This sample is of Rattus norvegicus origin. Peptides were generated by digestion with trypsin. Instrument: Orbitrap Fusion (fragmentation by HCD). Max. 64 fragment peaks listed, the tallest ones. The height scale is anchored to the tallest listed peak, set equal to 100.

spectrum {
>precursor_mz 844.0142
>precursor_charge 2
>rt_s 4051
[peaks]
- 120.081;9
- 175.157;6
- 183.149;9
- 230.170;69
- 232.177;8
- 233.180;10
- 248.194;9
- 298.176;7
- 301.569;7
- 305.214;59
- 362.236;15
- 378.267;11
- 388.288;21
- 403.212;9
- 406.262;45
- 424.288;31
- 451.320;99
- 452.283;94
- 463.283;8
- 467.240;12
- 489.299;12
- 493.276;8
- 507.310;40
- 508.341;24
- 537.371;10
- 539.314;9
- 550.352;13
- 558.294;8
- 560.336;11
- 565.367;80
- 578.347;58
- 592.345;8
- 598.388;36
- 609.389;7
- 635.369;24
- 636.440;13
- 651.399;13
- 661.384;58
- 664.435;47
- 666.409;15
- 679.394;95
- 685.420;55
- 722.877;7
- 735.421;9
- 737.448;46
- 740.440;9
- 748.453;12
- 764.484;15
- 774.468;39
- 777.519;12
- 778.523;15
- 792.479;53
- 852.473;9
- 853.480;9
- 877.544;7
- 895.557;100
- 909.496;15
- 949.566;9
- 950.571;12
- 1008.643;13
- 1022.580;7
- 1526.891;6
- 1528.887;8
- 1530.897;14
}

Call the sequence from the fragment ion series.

With m/z 844.0142 and charge 2+, the precursor has a neutral mass of 1686.014 Da.

y ladder as read from the C-terminus, with water plus a proton (19.018) as the base:
y1 451.320: +432.302 = K(+304.21)
y2 598.388: +147.068 = F
y3 685.420: +87.032 = S
y5 895.557: +210.137 = a gap, perhaps L/I + P
y6 1008.643: +113.086 = L/I
Subtract the last y ion from the whole peptide (MH+): 678.38 = unidentified residues

The b ions, taken from the N-terminus, build up from a proton (1.007):
b1 406.262: +405.255 = T with the terminal +304.21
b2 507.310: +101.048 = T
b3 578.347: +71.037 = A
b4 679.394: +101.047 = T
b5 792.479: +113.085 = L/I

Together the steps give (+304.21)-TTATL[210.137]SFK(+304.21), with each open stretch written as its mass. L stands for leucine or isoleucine, which have the same mass.

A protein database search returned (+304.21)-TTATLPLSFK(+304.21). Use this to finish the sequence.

PL accounts for the 210.137 gap (calc. 210.137).
Its calculated mass is 1686.021 Da, and the precursor gives 1686.014.

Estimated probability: 99%
Fragment annotation: Imm-F at 120.081, int. PLS at 298.176, whole tag at 305.214, a1 at 378.267, b1 at 406.262, y1 at 451.320, b2-18 at 489.299, b2 at 507.310, a3 at 550.352, b3-18 at 560.336, b3 at 578.347, y2 at 598.388, a4 at 651.399, b4-18 at 661.384, b4 at 679.394, y3 at 685.420, a5 at 764.484, b5-18 at 774.468, b5 at 792.479, y5-18 at 877.544, y5 at 895.557, y6 at 1008.643